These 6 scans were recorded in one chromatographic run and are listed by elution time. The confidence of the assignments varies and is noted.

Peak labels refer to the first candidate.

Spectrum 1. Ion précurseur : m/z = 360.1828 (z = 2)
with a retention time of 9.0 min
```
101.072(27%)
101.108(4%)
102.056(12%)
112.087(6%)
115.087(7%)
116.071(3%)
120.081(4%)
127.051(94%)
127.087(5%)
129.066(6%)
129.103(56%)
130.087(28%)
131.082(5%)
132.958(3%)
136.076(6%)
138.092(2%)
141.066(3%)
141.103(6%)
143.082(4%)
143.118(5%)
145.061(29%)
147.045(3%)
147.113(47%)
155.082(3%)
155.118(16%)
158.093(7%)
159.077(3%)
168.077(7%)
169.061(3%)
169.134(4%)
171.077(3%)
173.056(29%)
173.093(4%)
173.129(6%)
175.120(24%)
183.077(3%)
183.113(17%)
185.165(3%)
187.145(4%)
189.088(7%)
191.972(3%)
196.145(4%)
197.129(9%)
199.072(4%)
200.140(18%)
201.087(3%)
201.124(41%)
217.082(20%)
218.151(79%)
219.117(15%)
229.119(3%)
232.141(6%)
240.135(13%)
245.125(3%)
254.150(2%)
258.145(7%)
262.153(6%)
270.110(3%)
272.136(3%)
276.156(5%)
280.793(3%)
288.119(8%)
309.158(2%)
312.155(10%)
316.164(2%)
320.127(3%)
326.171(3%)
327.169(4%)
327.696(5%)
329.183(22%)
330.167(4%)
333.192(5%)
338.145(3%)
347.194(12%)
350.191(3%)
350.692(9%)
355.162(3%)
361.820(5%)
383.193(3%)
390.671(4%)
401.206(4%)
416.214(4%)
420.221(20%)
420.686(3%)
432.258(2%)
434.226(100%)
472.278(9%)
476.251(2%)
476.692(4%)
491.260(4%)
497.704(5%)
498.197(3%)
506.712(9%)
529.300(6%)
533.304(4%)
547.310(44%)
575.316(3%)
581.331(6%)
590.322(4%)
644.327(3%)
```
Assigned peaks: {"434.226": "y4", "218.151": "y2", "129.103": "y1-H2O", "147.113": "y1", "547.310": "y5", "201.124": "y2-NH3", "145.061": "a2", "173.056": "b2", "130.087": "y1-NH3", "329.183": "y3-H2O", "217.082": "int SE", "200.140": "y2-H2O", "347.194": "y3", "102.056": "E immonium", "288.119": "int SEA", "189.088": "int SE-CO", "258.145": "a3", "529.300": "y5-H2O", "199.072": "int SE-H2O", "173.093": "int EA-CO", "416.214": "y4-H2O", "330.167": "y3-NH3", "101.108": "K immonium", "401.206": "int LSEA", "644.327": "y6-H2O", "201.087": "int EA", "229.119": "int DL", "183.077": "int EA-H2O", "270.110": "int SEA-H2O", "355.162": "b4-H2O"}
Possible peptides: {"GDLSEAK": "high"}
Precursor mass error: +1.8 ppm
Matched intensity: 55%
Bonds covered: 5 of 6
Order not fixed by the main ion series: G1-D2

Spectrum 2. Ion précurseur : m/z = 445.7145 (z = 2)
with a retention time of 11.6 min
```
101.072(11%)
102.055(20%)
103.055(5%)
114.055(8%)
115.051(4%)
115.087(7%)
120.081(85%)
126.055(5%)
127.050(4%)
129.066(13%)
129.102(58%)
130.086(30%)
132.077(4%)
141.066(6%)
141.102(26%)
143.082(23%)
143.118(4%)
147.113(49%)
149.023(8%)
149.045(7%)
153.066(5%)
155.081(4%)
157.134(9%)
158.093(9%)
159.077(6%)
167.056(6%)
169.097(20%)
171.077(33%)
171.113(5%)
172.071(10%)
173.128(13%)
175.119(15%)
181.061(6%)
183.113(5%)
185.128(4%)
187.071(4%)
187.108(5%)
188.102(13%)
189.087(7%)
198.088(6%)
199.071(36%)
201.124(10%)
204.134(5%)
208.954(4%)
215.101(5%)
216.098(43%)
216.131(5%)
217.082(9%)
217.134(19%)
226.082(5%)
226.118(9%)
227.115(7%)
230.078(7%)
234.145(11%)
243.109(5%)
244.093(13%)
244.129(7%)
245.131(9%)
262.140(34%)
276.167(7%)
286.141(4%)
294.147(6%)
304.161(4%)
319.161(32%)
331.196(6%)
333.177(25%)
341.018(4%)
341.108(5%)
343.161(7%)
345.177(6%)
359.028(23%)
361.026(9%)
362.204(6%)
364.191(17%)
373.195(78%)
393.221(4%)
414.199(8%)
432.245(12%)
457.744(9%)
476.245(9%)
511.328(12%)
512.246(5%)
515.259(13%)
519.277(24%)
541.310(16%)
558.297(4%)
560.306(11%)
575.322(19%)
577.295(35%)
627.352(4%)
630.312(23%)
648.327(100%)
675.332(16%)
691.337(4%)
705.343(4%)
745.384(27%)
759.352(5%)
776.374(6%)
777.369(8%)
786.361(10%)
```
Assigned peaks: {"129.102": "y1-H2O", "147.113": "y1", "216.098": "b2", "199.071": "b2-NH3", "262.140": "y2", "130.086": "y1-NH3", "333.177": "y3", "675.332": "y6", "188.102": "a2", "560.306": "y5", "244.129": "y2-H2O", "776.374": "y7", "198.088": "b2-H2O", "759.352": "y7-NH3"}
Possible peptides: {"NTDNLADK": "high"}
Precursor mass error: +0.4 ppm
Matched intensity: 24%
Bonds covered: 6 of 7
Order not fixed by the main ion series: N4-L5

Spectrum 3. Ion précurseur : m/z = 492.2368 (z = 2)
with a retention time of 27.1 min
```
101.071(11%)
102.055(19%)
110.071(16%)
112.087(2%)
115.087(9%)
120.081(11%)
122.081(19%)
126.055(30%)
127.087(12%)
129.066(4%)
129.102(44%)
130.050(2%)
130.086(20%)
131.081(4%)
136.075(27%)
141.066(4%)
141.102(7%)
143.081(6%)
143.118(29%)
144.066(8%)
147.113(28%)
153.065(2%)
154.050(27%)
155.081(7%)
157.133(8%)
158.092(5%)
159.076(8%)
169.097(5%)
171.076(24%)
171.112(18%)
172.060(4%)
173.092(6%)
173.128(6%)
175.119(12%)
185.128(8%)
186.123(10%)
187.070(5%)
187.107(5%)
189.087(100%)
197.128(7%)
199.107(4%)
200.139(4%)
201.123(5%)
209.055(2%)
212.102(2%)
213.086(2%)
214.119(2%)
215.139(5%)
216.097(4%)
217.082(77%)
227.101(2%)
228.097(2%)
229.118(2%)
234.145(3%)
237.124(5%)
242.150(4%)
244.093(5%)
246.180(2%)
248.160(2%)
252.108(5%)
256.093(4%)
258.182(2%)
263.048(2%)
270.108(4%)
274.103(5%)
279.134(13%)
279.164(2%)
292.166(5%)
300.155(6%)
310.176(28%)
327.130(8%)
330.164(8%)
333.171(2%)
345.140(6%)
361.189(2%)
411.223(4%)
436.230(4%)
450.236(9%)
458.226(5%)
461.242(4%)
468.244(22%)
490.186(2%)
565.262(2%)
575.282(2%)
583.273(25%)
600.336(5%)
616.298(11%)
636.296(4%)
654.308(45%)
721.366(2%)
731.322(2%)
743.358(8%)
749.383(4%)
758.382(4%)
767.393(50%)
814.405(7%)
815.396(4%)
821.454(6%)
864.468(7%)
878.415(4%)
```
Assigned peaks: {"189.087": "a2", "217.082": "b2", "767.393": "y7", "654.308": "y6", "129.102": "y1-H2O", "310.176": "y2", "147.113": "y1", "136.075": "Y immonium", "583.273": "y5", "468.244": "y4", "130.086": "y1-NH3", "102.055": "E immonium", "450.236": "y4-H2O", "330.164": "b3", "157.133": "int LA-CO", "185.128": "int LA", "159.076": "int GT", "345.140": "int ADGT", "300.155": "int LAD", "244.093": "int ADG", "187.070": "int AD", "292.166": "y2-H2O", "274.103": "int DGT", "749.383": "y7-H2O", "636.296": "y6-H2O", "411.223": "y3", "131.081": "int GT-CO", "141.066": "int GT-H2O", "256.093": "int DGT-H2O", "565.262": "y5-H2O"}
Possible peptides: {"SELADGTYK": "high"}
Precursor mass error: -1.7 ppm
Matched intensity: 55%
Bonds covered: 7 of 8
Order not fixed by the main ion series: S1-E2

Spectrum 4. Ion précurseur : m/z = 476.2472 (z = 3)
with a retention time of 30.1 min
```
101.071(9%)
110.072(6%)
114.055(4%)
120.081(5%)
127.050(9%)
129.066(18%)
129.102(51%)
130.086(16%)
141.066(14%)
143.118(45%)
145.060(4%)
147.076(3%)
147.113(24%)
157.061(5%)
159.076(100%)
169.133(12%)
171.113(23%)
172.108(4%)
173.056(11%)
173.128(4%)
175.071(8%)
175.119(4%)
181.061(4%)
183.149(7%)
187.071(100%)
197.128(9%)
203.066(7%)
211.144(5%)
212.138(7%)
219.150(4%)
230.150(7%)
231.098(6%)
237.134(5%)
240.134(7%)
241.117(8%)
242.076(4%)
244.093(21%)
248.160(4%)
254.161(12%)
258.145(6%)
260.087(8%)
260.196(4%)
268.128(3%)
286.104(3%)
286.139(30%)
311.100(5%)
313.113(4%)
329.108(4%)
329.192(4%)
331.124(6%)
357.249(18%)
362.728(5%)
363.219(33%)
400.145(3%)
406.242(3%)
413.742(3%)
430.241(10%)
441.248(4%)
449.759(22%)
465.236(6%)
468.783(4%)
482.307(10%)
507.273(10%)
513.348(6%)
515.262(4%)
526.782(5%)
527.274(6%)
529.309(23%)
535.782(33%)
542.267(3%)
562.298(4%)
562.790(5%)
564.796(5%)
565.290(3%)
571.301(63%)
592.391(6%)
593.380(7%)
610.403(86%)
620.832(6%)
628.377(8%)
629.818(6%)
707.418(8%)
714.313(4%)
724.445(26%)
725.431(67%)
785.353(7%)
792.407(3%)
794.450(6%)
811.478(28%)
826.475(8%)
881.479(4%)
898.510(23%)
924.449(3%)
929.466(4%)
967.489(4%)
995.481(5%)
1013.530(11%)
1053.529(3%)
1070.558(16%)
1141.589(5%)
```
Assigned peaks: {"159.076": "a2", "187.071": "b2", "610.403": "y5", "571.301": "y11^2", "129.102": "y1-H2O", "143.118": "int AV-CO", "535.782": "y10^2", "286.139": "b3", "811.478": "y7", "724.445": "y6", "147.113": "y1", "171.113": "int AV", "898.510": "y8", "449.759": "y8^2", "244.093": "int AGD", "129.066": "int AG", "357.249": "y3", "130.086": "y1-NH3", "1070.558": "y10", "254.161": "int PR", "173.056": "int GD", "1013.530": "y9", "507.273": "y9^2", "101.071": "int AG-CO", "175.071": "int SS", "707.418": "y6-NH3", "260.087": "int GDS", "203.066": "int DS", "183.149": "int PL-CO", "593.380": "y5-NH3", "331.124": "int AGDS", "258.145": "a3", "620.832": "y12^2", "794.450": "y7-NH3", "513.348": "y4", "527.274": "y10-NH3^2", "157.061": "int SS-H2O", "562.790": "y11-NH3^2", "526.782": "y10-H2O^2", "1141.589": "y11", "211.144": "int PL", "362.728": "y6^2", "242.076": "int GDS-H2O", "562.298": "y11-H2O^2", "145.060": "int GD-CO", "881.479": "y8-NH3", "260.196": "y2", "441.248": "y8-NH3^2", "406.242": "y7^2", "268.128": "b3-H2O", "147.076": "int SS-CO", "1053.529": "y10-NH3"}
Possible peptides: {"DAVAGDSSNPRPLK": "high"}
Precursor mass error: -1.0 ppm
Matched intensity: 71%
Bonds covered: 12 of 13
Order not fixed by the main ion series: D1-A2

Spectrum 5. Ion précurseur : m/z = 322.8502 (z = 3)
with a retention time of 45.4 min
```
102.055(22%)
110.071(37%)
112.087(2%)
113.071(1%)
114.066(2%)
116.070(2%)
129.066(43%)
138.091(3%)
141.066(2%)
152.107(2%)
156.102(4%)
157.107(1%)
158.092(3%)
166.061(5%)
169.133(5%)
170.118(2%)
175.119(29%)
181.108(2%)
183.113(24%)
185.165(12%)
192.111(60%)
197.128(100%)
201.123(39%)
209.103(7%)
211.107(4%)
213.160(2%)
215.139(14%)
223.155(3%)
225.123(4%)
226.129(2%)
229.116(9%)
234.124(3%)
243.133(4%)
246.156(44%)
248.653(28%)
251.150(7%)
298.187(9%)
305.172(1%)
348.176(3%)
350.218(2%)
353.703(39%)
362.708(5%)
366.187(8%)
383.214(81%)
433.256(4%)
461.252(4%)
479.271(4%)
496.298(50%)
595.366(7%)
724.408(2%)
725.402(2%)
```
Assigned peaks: {"383.214": "y3", "192.111": "y3^2", "496.298": "y4", "246.156": "y2", "353.703": "y6-H2O^2", "201.123": "int EV-CO", "110.071": "H immonium", "175.119": "y1", "248.653": "y4^2", "102.055": "a1", "215.139": "a2", "185.165": "int VI-CO", "229.116": "int EV", "298.187": "y5^2", "366.187": "y3-NH3", "595.366": "y5", "251.150": "int IH", "209.103": "int HA", "362.708": "y6^2", "243.133": "b2", "225.123": "b2-H2O", "211.107": "int EV-H2O", "479.271": "y4-NH3", "158.092": "y1-NH3", "223.155": "int IH-CO", "724.408": "y6", "112.087": "R-NH3 immonium", "213.160": "int VI", "181.108": "int HA-CO", "350.218": "int VIH", "157.107": "y1-H2O"}
Possible peptides: {"EIEVIHAR": "low", "ELEVIHAR": "low"}

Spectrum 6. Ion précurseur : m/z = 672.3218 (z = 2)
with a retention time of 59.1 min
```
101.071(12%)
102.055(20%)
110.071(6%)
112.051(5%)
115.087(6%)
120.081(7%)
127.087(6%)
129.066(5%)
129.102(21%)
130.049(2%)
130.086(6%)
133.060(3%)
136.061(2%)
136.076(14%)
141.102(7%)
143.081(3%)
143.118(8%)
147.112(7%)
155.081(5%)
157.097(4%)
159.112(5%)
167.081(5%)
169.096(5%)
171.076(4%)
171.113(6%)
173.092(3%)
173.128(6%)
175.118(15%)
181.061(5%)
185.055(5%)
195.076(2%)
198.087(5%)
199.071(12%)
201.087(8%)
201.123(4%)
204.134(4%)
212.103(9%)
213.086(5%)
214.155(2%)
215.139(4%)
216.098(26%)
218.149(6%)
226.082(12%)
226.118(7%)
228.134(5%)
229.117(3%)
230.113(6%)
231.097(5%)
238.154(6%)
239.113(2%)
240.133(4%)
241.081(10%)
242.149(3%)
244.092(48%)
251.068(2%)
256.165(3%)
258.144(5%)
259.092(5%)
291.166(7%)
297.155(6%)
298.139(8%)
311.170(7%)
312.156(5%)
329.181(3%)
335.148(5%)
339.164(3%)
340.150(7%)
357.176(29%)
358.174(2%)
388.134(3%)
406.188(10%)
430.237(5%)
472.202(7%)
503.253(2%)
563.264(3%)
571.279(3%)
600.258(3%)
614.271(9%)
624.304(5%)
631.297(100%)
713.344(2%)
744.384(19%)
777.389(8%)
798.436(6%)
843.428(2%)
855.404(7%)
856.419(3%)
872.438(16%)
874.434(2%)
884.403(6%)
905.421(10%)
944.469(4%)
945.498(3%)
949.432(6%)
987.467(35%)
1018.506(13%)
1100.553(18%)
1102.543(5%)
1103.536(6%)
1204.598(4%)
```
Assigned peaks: {"631.297": "y5", "244.092": "b2", "987.467": "y8", "357.176": "b3", "216.098": "a2", "102.055": "E immonium", "744.384": "y6", "1100.553": "y9", "872.438": "y7", "175.118": "y1", "226.082": "b2-H2O", "101.071": "Q immonium", "406.188": "y3", "614.271": "y5-NH3", "472.202": "b4", "226.118": "int PQ", "340.150": "b3-NH3", "297.155": "int PQA", "335.148": "y2", "201.123": "int LD-CO", "329.181": "a3", "600.258": "b5", "339.164": "b3-H2O", "242.149": "int QL", "229.117": "int LD", "214.155": "int QL-CO", "713.344": "b6"}
Possible peptides: {"NELDQLPQAC[Carbamidomethyl]R": "high"}
Precursor mass error: -0.7 ppm
Matched intensity: 51%
Bonds covered: 8 of 10
Order not fixed by the main ion series: N1-E2, P7-Q8

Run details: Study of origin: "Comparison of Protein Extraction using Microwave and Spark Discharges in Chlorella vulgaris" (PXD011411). Material from Chlorella vulgaris was analysed. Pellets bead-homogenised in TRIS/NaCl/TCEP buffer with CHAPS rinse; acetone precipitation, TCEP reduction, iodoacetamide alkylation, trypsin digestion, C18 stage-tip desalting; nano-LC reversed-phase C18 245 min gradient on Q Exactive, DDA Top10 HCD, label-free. Recorded for this sample: material: whole cells; treatment: spark discharge; extract: pellet; time: directly processed. Protease: trypsin. Fragmentation by HCD; spectra measured on Q Exactive.